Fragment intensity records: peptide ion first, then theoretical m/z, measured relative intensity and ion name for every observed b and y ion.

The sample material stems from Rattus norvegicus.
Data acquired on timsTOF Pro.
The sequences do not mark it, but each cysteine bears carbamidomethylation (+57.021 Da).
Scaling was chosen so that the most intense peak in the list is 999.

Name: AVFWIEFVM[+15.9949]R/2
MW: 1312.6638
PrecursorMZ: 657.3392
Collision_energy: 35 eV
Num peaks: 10
318.181 977 b3
421.223 285 y3
568.291 503 y4
697.334 999 y5
746.387 368 b6
810.418 571 y6
893.456 406 b7
992.524 248 b8
996.497 346 y7
1143.566 623 y8

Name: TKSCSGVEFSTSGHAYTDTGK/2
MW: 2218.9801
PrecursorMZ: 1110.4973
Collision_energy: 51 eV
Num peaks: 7
477.213 636 b4
684.320 999 y6
720.334 787 b7
755.357 620 y7
849.377 787 b8
1137.517 757 y11
1224.549 620 y12

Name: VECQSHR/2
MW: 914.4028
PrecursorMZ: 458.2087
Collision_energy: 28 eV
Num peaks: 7
229.118 206 b2
312.178 110 y2
389.149 19 b3
399.210 238 y3
527.268 321 y4
687.299 999 y5
816.342 440 y6

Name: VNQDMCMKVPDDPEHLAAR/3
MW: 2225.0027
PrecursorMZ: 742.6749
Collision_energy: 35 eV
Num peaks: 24
246.156 504 y2
317.193 277 y3
397.219 604 y7^2
454.733 739 y8^2
457.204 999 b4
560.773 907 y10^2
567.336 302 y5
610.307 445 y11^2
696.379 201 y6
739.875 873 y13^2
748.275 386 b6
793.432 285 y7
819.890 445 y14^2
879.316 562 b7
885.410 571 y15^2
908.458 411 y8
942.924 462 y16^2
990.934 369 b17^2
1006.953 621 y17^2
1007.411 411 b8
1023.485 84 y9
1063.974 638 y18^2
1106.479 428 b9
1120.538 504 y10

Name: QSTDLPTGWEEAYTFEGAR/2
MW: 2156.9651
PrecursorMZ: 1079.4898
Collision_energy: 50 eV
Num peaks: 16
246.156 919 y2
432.173 772 b4
432.220 874 y4
545.257 590 b5
579.289 488 y5
642.309 363 b6
680.336 409 y6
743.357 783 b7
843.400 772 y7
914.437 420 y8
1043.479 511 y9
1115.500 704 b10
1172.522 647 y10
1315.580 511 b12
1516.670 386 y13
1613.723 999 y14

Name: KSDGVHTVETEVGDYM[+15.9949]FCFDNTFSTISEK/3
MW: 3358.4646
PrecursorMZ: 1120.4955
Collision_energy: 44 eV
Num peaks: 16
363.187 814 y3
527.762 913 b10^2
577.319 856 y5
664.351 699 y6
725.358 571 b7
798.356 771 y13^2
811.420 671 y7
824.426 999 b8
953.469 942 b9
956.425 357 b17^2
1026.510 614 y9
1036.440 300 b18^2
1054.516 414 b10
1141.537 885 y10
1368.588 542 y23^2
1448.636 314 y12

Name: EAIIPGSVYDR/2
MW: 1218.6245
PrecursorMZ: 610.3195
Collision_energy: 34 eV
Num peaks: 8
201.087 219 b2
314.171 554 b3
524.308 67 b5
639.310 155 y5
696.331 498 y6
793.384 999 y7
906.468 230 y8
1019.552 127 y9